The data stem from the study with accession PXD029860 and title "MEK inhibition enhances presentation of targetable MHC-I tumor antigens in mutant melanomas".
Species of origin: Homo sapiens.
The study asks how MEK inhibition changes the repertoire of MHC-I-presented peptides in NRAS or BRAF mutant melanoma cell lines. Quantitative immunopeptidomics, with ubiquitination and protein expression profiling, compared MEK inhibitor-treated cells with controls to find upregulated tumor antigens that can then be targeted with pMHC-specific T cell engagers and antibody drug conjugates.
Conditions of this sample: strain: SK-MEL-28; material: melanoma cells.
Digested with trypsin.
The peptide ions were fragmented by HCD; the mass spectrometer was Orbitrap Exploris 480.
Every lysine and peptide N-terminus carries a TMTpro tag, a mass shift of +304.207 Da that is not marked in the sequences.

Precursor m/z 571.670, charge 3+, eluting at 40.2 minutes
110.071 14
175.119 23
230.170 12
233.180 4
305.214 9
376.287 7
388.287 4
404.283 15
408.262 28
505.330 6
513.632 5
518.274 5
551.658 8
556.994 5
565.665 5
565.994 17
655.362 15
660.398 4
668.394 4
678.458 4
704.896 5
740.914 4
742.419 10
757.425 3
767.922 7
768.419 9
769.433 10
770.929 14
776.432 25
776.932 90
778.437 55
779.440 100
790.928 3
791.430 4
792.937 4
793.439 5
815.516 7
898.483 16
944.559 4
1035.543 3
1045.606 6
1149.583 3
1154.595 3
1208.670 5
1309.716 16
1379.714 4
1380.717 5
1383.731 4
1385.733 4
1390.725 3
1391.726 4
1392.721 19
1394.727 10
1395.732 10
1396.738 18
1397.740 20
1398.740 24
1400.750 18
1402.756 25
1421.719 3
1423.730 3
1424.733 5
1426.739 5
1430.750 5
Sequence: VTYTEHAKR - 99%
Chemical formula: C64[13C]14H127N17[15N]4O21; Share of listed intensity explained: 26%; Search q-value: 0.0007; Neutral mass: 1711.988 Da; Termini: one end was not made by the enzyme
Matched peaks: 110.071 (Imm-H); 175.119 (y1); 305.214 (intact tag); 376.287 (a1); 404.283 (b1); 408.262 (y4 2+); 505.330 (b2); 518.274 (b6 2+); 565.665 (precursor-H2O 3+); 565.994 (precursor-NH3 3+); 655.362 (y8 2+); 668.394 (b3); 678.458 (y3); 815.516 (y4); 898.483 (b5); 944.559 (y5); 1035.543 (b6); 1045.606 (y6); 1208.670 (y7); 1309.716 (y8)